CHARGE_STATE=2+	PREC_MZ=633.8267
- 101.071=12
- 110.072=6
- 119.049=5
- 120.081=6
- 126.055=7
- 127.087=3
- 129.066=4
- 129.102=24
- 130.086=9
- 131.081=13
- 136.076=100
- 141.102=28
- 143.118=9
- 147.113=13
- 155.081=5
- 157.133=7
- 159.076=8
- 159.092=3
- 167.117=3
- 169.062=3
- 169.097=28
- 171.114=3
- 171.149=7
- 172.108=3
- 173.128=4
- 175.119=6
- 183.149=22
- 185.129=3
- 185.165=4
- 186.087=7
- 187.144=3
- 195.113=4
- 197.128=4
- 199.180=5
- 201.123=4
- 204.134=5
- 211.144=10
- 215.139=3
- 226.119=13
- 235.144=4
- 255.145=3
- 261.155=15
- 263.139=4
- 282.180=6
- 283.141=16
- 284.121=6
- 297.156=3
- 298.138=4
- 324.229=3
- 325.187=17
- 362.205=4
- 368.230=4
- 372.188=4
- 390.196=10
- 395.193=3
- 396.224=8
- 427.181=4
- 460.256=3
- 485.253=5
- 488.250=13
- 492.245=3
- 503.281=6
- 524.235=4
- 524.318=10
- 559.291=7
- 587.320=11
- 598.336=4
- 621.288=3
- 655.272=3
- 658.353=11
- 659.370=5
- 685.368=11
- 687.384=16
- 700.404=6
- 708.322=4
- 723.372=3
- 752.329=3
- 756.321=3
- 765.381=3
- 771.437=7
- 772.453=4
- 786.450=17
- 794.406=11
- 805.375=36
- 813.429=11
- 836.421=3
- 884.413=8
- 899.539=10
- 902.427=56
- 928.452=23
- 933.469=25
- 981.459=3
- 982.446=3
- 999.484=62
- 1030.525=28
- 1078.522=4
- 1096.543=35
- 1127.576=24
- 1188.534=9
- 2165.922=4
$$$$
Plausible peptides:
  GLPADQSIFYR - high
Mods: none | Elemental formula: C58H87N15O17 | Mass error: -1.3 ppm | Backbone bonds with an ion: 8 of 10 | Residues the ladder does not order: G1-L2, F9-Y10
Identified fragments: 175.119 is y1; 485.253 is y3; 598.336 is y4; 685.368 is y5; 813.429 is y6; 928.452 is y7; 999.484 is y8; 1096.543 is y9; 171.114 is b2; 1078.522 is y9-H2O; 765.381 is b8-NH3; 143.118 is a2; 282.180 is int(LPA); 101.071 is immonium Q; 120.081 is immonium F; 136.076 is immonium Y

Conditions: The enzyme used for digestion was trypsin. These are deconvoluted peaks, so an ion of higher charge, the precursor included, can appear at its 1+ m/z.